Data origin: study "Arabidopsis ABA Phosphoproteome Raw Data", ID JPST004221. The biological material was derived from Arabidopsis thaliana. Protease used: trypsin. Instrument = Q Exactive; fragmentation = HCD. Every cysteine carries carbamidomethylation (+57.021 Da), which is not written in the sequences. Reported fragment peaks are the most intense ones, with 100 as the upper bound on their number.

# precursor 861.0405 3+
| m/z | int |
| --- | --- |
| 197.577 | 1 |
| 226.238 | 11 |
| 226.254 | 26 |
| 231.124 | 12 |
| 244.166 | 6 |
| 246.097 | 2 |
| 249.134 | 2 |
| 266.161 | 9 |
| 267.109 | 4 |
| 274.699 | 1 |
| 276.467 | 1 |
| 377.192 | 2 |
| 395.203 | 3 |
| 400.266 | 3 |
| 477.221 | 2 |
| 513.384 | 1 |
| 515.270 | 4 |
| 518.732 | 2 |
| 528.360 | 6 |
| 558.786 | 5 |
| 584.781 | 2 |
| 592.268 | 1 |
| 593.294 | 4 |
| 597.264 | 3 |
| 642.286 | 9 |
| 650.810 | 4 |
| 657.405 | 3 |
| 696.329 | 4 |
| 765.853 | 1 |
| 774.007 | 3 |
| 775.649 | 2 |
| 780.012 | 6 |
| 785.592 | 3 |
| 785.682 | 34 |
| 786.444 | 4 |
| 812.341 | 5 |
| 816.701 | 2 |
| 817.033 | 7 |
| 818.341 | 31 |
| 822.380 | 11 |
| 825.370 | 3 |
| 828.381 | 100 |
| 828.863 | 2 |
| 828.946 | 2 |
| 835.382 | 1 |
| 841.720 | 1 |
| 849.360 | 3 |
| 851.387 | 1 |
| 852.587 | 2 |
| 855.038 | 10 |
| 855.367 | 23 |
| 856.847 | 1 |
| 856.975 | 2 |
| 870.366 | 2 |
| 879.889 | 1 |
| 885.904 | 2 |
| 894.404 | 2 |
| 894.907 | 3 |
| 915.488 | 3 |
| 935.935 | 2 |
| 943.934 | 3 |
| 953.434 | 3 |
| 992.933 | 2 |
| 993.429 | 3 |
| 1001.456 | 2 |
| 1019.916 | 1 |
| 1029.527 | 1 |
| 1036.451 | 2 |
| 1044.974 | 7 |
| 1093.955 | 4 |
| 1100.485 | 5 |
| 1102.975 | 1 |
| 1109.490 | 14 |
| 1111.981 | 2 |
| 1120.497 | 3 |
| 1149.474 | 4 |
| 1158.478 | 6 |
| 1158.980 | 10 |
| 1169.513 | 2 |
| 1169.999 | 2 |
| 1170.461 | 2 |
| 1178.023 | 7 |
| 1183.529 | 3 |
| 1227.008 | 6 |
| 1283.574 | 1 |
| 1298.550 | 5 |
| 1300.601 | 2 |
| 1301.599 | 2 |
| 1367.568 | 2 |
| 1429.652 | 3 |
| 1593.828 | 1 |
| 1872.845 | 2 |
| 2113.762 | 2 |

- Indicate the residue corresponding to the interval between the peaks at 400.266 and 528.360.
  The separation is 128.094, consistent with lysine (K) at residue mass 128.095.

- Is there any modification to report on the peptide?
  Yes. The peptide carries the following: phosphorylation on S12.

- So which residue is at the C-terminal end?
  It is lysine (K).

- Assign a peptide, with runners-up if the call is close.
  KHESDVEQTEDS(ph)SNEEEKRPK (confidence 90%); or KHESDVEQTEDSS(ph)NEEEKRPK (confidence 5%)

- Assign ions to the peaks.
  244.166 (y2), 249.134 (b2-NH3), 266.161 (b2), 267.109 (int. HE), 377.192 (b3-H2O), 395.203 (b3), 400.266 (y3), 477.221 (b8 2+), 515.270 (y8 2+), 518.732 (b9-H2O 2+), 528.360 (y4), 558.786 (y9 2+), 592.268 (b10 2+), 593.294 (y10-H3PO4 2+), 597.264 (b5), 642.286 (y10 2+), 650.810 (y11-H3PO4 2+), 657.405 (y5), 696.329 (b6), 765.853 (y13-H3PO4 2+), 786.444 (y6), 818.341 (y20 3+), 825.370 (b7), 828.381 (parent-H3PO4 3+), 855.038 (parent-H2O 3+), 855.367 (parent-NH3 3+), 870.366 (y14-NH3 2+), 894.404 (y15-H3PO4 2+), 894.907 (y15-H3PO4 2+ iso1), 915.488 (y7), 943.934 (y16-H3PO4 2+), 953.434 (b8), 992.933 (y16 2+), 993.429 (y16 2+ iso1), 1001.456 (y17-H3PO4 2+), 1029.527 (y8), 1044.974 (y18-H3PO4 2+), 1093.955 (y18 2+), 1109.490 (y19-H3PO4 2+), 1120.497 (b19-H3PO4 2+), 1149.474 (y19-H2O 2+), 1158.478 (y19 2+), 1158.980 (y19 2+ iso1), 1178.023 (y20-H3PO4 2+), 1183.529 (b10), 1227.008 (y20 2+), 1283.574 (y10), 1298.550 (b11), 1300.601 (y11-H3PO4), 1301.599 (y11-H3PO4 iso1), 1367.568 (b12-H3PO4), 1429.652 (y12-H3PO4)